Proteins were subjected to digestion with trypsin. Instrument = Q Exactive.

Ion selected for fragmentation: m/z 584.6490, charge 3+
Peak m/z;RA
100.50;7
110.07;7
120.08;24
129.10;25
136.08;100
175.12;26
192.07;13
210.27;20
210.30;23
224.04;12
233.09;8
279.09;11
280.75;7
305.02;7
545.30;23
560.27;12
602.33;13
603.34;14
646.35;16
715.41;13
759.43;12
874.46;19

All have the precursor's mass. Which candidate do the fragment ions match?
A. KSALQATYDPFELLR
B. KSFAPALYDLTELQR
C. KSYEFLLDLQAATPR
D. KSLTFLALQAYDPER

B.

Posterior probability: 0.99
Peak annotations: 120.08 imm(F); 136.08 imm(Y); 175.12 y1; 545.30 y4; 560.27 internal-PALYD; 602.33 b6; 646.35 y5; 715.41 b7; 759.43 y6; 874.46 y7